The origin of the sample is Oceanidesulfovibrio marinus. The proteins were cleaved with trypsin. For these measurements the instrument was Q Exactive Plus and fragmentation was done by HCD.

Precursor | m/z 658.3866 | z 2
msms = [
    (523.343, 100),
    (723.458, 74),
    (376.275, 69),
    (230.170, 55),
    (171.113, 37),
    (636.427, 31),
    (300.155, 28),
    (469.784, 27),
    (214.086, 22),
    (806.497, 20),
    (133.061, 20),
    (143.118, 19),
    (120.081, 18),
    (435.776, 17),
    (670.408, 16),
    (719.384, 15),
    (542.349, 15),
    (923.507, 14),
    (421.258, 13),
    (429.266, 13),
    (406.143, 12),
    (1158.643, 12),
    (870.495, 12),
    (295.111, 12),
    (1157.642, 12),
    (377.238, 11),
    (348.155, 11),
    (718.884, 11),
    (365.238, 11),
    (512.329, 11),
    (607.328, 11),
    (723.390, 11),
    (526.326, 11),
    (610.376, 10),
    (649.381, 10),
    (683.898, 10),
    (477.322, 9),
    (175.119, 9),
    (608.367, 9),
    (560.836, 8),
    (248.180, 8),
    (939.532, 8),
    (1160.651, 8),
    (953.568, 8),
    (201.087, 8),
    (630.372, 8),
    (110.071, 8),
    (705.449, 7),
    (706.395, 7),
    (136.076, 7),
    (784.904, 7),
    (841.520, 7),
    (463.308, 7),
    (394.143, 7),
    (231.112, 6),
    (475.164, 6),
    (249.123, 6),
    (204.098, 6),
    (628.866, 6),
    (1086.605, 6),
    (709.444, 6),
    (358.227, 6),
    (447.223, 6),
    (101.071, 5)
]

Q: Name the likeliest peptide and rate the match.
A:
1) [+229.1629]-FTEVFSK[+229.1629] (confidence 0.98)

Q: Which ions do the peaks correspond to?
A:
y1: 376.275
whole tag: 230.170
Imm-F: 120.081
b1: 377.238
b3: 607.328
y3: 610.376
prec-H2O(2+): 649.381
y6: 939.532
b4: 706.395
y2: 463.308
y4: 709.444

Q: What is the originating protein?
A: Uncharacterized protein (E8L03_00325, A0ABX6NA38), residues 12 to 18 (other genes whose proteins hold it: 1).

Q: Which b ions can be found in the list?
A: b1, b3 and b4.

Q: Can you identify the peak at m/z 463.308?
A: The ion y2 accounts for m/z 463.308: the last 2 residues (SK), charge 1+.

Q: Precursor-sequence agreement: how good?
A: Referenced to the computed m/z of 658.3867, the error is -0.2 ppm.